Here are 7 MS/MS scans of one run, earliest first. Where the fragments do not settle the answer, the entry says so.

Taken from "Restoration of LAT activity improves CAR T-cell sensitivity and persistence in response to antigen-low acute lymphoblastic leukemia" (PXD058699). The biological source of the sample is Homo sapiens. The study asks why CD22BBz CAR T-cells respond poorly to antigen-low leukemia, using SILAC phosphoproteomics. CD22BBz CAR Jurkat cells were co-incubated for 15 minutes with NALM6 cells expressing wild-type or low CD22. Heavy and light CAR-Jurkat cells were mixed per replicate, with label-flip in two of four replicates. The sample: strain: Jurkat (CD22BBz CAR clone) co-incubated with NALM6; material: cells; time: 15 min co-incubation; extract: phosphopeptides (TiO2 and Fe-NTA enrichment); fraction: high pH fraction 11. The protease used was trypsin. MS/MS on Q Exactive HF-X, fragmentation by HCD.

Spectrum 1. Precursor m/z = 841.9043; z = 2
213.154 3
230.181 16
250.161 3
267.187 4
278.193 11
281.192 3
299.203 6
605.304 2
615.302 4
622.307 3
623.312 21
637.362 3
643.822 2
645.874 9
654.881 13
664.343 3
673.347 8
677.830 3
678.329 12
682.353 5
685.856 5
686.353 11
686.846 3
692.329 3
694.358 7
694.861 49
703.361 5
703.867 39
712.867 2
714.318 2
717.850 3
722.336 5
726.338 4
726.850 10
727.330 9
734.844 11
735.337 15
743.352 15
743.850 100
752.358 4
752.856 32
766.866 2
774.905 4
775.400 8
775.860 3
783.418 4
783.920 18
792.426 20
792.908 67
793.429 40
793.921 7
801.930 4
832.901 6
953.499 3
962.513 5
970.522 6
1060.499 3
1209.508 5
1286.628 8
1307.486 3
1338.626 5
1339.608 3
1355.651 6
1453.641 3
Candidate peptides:
* K[Label:2H(4)]PS[Phospho]GSGDQSK[Label:2H(4)]PNC[Carbamidomethyl]TK[Label:2H(4)] [high, 98%]
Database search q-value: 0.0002 | From protein: DnaJ homolog subfamily B member 14 (DNAJB14, Q8TBM8) | Organism: Homo sapiens | Order taken from the database: K1-P2, S5-D7, Q8-K10, P11-K15
Labelled peaks:
ion	m/z
b2-NH3	213.154
b2	230.181
b3-H3PO4	299.203
y5-H2O	605.304
y11++	615.302
y5	623.312
y12++	643.822
y13-H3PO4++	678.329
b14-H3PO4++	717.850
y14-H3PO4++	726.850
b8-H3PO4	743.352
precursor-H3PO4++	792.908
precursor-H2O++	832.901
y8-NH3	953.499
b10-H3PO4	962.513
y8	970.522
b10	1060.499
y12	1286.628
y13-H3PO4	1355.651
y13	1453.641

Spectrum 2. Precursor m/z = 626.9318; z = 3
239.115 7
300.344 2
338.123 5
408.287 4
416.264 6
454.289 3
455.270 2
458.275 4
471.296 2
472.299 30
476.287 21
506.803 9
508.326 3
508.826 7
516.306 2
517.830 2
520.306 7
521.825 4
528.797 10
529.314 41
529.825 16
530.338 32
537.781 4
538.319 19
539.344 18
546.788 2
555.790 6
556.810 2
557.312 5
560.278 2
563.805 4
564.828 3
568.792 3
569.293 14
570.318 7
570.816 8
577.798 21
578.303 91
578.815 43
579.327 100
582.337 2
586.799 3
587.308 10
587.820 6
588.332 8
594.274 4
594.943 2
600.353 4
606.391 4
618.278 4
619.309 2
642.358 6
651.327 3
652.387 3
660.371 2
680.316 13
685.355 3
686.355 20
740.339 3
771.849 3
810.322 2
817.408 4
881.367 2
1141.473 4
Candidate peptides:
* THT[Phospho]GEK[Label:2H(4)]PYAC[Carbamidomethyl]SHC[Carbamidomethyl]DK[Label:2H(4)] [very low, 35%]
Labelled peaks:
ion	m/z
b2	239.115
precursor-H3PO4+++	594.274
y13-H3PO4++	771.849
y6	810.322
y7	881.367
y9	1141.473

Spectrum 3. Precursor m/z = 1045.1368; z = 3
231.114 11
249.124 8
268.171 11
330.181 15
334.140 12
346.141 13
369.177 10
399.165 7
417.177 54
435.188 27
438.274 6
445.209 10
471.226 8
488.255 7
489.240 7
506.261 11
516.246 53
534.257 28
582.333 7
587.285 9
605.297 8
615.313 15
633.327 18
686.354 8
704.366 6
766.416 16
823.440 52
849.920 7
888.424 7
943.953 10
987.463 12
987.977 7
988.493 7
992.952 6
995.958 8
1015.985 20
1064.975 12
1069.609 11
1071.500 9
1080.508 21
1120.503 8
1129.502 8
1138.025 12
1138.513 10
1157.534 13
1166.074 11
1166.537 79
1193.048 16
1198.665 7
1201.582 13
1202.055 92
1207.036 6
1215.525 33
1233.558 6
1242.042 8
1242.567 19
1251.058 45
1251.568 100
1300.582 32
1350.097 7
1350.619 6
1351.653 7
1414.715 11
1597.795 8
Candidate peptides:
* ADFTVVAGDEGSSTTGGS[Phospho]SEENK[Label:2H(4)]GPSGSAVSR[Label:13C(6)] [medium, 65%]
* ADFTVVAGDEGSSTT[Phospho]GGSSEENK[Label:2H(4)]GPSGSAVSR[Label:13C(6)] [very low, 15%]
* ADFTVVAGDEGSSTTGGSS[Phospho]EENK[Label:2H(4)]GPSGSAVSR[Label:13C(6)] [very low, 10%]
Localization is not certain.
From protein: DNA ligase 3 (LIG3, P49916) | Organism: Homo sapiens
Labelled peaks for the first candidate:
ion	m/z
int. FT-H2O	231.114
int. FT	249.124
y2	268.171
b3	334.140
b4-H2O	417.177
b4	435.188
y4	438.274
a5	506.261
b5-H2O	516.246
b5	534.257
y6	582.333
b6-H2O	615.313
b6	633.327
b7-H2O	686.354
b7	704.366
y8	766.416
y9	823.440
y18-H3PO4++	849.920
y20-H3PO4++	943.953
y21-H3PO4++	987.463
y20++	992.952
y22-H3PO4++	1015.985
y22++	1064.975
y11	1069.609
y23-H3PO4++	1080.508
y23-H2O++	1120.503
y23++	1129.502
y24-H3PO4++	1138.025
y25-H3PO4++	1166.537
y12	1198.665
y26-H3PO4++	1202.055
y25++	1215.525
y26-H2O++	1242.042
y26++	1251.058
y27-H3PO4++	1251.568
y27++	1300.582
y28++	1350.097
y29-H3PO4++	1351.653
y14	1414.715
y17-H3PO4	1597.795

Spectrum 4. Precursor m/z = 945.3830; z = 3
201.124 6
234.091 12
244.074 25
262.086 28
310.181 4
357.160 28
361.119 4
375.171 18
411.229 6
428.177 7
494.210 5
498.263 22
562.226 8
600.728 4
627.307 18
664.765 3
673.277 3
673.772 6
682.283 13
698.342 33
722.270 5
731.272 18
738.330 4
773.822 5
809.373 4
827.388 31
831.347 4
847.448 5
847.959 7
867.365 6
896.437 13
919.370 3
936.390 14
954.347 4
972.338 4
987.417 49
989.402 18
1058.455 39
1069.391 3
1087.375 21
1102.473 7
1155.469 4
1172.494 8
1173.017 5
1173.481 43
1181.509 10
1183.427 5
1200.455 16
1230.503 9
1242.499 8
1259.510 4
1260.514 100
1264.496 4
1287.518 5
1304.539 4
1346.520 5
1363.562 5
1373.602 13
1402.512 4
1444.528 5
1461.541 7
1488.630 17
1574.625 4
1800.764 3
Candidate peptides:
* C[Carbamidomethyl]TLPEHES[Phospho]PSQDISDAC[Carbamidomethyl]EAESTER[Label:13C(6)] [high, 98%]
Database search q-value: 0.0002 | From protein: Leucine-rich repeat flightless-interacting protein 1 (LRRFIP1, Q32MZ4) | Organism: Homo sapiens | Order taken from the database: C1-T2, P4-H6, P9-Q11, E23-R24
Labelled peaks:
ion	m/z
int. IS	201.124
a2	234.091
b2-H2O	244.074
b2	262.086
y2	310.181
b3-H2O	357.160
int. AC[Carbamidomethyl]E	361.119
b3	375.171
y3	411.229
int. PSQD	428.177
y8++	494.210
y4	498.263
b10-H2O++	600.728
y5	627.307
b12-H3PO4++	682.283
y6	698.342
b12-H2O++	722.270
b12++	731.272
b6	738.330
y7-H2O	809.373
y7	827.388
b7	867.365
b8-H3PO4	936.390
y8	987.417
y9	1058.455
y10-H2O	1155.469
y10	1173.481
y21-H3PO4++	1181.509
b10-H2O	1200.455
y11-H2O	1242.499
y11	1260.514
b11	1346.520
b12-H3PO4	1363.562
y12	1373.602
b12	1461.541
y13	1488.630
b13	1574.625
y16	1800.764

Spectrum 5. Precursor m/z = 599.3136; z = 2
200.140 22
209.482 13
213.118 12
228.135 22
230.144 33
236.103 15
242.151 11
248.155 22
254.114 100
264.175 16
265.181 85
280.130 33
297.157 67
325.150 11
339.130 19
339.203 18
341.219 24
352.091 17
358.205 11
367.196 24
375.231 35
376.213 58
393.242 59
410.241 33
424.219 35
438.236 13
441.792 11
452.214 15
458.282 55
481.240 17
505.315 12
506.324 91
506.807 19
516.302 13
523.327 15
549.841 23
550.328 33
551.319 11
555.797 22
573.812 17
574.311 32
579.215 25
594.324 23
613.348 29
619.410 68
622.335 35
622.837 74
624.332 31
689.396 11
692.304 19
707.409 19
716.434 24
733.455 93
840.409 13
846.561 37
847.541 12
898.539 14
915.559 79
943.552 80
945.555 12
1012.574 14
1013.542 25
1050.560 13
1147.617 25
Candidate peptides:
* SPS[Phospho]LNLLQNK[Label:2H(4)] [high, 99%]
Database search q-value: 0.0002 | From protein: Receptor-interacting serine/threonine-protein kinase 2 (RIPK2, O43353) | Organism: Homo sapiens | Order taken from the database: N9-K10
Labelled peaks:
ion	m/z
int. LN-CO	200.140
int. LN	228.135
int. LQ	242.151
y2-NH3	248.155
b3-H3PO4	254.114
y2	265.181
int. LNL	341.219
b3	352.091
b4-H3PO4	367.196
y3-H2O	375.231
y3-NH3	376.213
y3	393.242
y8-H3PO4++	458.282
b5-H3PO4	481.240
y4	506.324
y9-H3PO4++	506.807
precursor-H3PO4++	550.328
y9++	555.797
b5	579.215
b6-H3PO4	594.324
y5	619.410
b6	692.304
b7-H3PO4	707.409
y6-NH3	716.434
y6	733.455
y8-H3PO4	915.559
y8	1013.542

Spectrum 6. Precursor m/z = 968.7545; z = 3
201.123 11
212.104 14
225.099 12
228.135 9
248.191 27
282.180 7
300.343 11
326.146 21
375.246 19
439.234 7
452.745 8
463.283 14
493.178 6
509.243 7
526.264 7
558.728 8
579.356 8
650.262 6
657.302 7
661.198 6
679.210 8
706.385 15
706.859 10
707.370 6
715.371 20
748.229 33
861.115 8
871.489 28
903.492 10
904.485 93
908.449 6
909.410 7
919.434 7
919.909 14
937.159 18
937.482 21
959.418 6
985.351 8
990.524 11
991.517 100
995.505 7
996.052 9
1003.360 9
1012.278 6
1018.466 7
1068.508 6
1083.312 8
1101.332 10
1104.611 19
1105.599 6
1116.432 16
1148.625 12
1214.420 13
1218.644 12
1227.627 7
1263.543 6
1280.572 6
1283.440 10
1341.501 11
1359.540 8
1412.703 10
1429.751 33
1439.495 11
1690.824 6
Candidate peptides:
* SHS[Phospho]ESAS[Phospho]PSALSSSPNNLSPTGWSQPK[Label:2H(4)] [medium, 70%]
* SHSES[Phospho]AS[Phospho]PSALSSSPNNLSPTGWSQPK[Label:2H(4)] [very low, 20%]
Localization is not certain.
From protein: RAF proto-oncogene serine/threonine-protein kinase (RAF1, P04049) | Organism: Homo sapiens
Labelled peaks for the first candidate:
ion	m/z
int. LS	201.123
int. PN	212.104
b2	225.099
int. NL	228.135
y2	248.191
int. PNN	326.146
int. PNNL	439.234
y8++	452.745
y4	463.283
int. PNNLS	526.264
b11-H3PO4++	558.728
int. PTGWSQ	657.302
b6-H2O	661.198
b6	679.210
y6	706.385
y13-NH3++	706.859
y13++	715.371
b7-H3PO4	748.229
y8	904.485
y9	991.517
b10-H3PO4	1003.360
b9-H2O	1012.278
b10-H2O	1083.312
b10	1101.332
y10	1104.611
b11-H3PO4	1116.432
b11	1214.420
y11	1218.644
b12-H2O	1283.440
y13-NH3	1412.703
y13	1429.751
y16	1690.824

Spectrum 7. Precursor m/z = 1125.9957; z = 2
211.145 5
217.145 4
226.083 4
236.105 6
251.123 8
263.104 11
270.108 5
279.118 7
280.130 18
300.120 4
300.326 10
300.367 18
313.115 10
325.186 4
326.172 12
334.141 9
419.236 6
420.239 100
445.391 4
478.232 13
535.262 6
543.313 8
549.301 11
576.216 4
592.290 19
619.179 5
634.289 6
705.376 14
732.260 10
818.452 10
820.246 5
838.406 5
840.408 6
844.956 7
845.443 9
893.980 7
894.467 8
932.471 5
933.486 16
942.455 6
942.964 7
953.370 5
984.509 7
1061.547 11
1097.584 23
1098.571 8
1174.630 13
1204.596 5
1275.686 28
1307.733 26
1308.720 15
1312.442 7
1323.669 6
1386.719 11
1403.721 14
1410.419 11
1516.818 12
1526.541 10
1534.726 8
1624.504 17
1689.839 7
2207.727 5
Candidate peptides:
* SSS[Phospho]S[Phospho]PELQTLQDILGDPGDK[Label:2H(4)] [very low, 30%]
* S[Phospho]SSS[Phospho]PELQTLQDILGDPGDK[Label:2H(4)] [very low, 30%]
* SS[Phospho]SS[Phospho]PELQTLQDILGDPGDK[Label:2H(4)] [very low, 25%]
* S[Phospho]SS[Phospho]SPELQTLQDILGDPGDK[Label:2H(4)] [very low, 5%]
Localization is not certain.
From protein: Tuberin (TSC2, P49815) | Organism: Homo sapiens
Labelled peaks for the first candidate:
ion	m/z
int. GDP	270.108
y4	420.239
y5	535.262
y6	592.290
y7	705.376
y8	818.452
y9	933.486
y10	1061.547
y11	1174.630
y12	1275.686
y13-NH3	1386.719
y13	1403.721
y14	1516.818